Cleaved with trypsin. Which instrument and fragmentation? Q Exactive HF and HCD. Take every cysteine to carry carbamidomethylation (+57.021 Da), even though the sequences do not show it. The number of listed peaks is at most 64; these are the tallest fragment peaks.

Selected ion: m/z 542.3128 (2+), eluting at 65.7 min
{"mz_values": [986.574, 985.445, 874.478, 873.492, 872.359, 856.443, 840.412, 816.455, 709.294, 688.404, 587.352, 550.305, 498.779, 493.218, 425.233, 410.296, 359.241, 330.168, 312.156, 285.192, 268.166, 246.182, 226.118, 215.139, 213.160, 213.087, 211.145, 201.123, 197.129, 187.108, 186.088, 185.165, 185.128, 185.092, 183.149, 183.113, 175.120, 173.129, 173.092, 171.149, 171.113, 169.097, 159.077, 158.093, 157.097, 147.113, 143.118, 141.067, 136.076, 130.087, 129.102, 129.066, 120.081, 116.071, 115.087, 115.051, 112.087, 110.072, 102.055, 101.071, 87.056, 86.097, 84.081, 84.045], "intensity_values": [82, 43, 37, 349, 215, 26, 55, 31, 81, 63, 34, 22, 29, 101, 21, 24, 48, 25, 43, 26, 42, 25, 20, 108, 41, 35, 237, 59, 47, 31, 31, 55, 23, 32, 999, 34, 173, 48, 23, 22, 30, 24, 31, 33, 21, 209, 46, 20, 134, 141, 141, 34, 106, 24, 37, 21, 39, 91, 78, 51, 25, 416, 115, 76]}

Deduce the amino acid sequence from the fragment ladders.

Precursor neutral mass is 1082.611 Da (m/z 542.3128, charge state 2+).

For the y series, read from the C-terminus and start from water plus a proton (19.018):
y1 175.120: +156.102 = R
y3 359.241: +184.121 = possibly A + L/I
y5 587.352: +228.111 = possibly D + L/I, or E + V, or M + P
y6 688.404: +101.052 = T
y7 816.455: +128.051 = Q
y8 873.492: +57.037 = G
y9 986.574: +113.082 = L/I
End of the y ladder to MH+: 97.04 = P

b ladder from the N-terminus, baseline proton = 1.007:
b2 211.145: +210.138 = possibly L/I + P
b3 268.166: +57.021 = G

Together the steps give PLGQT[228.111][184.121]R, with each open stretch written as its mass. Any L could be I.

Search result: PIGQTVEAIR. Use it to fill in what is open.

The gap of 228.111 is VE, calculated 228.111.
The gap of 184.121 is AI, calculated 184.121.
Its calculated mass is 1082.608 Da, and the precursor gives 1082.611.

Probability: 0.99
What each peak is: 84.045 is imm E-H2O | 86.097 is imm L/I | 101.071 is imm Q | 102.055 is imm E | 112.087 is imm R-NH3 | 143.118 is int(IG-CO) | 158.093 is y1-NH3 | 171.113 is int(IG) | 173.129 is int(TV-CO) | 175.120 is y1 | 183.113 is int(TV-H2O) | 183.149 is a2 | 185.128 is int(AI) | 186.088 is int(GQ) | 201.123 is int(TV) | 211.145 is b2 | 268.166 is b3 | 312.156 is int(TVE-H2O) | 330.168 is int(TVE) | 359.241 is y3 | 587.352 is y5 | 688.404 is y6 | 816.455 is y7 | 873.492 is y8 | 986.574 is y9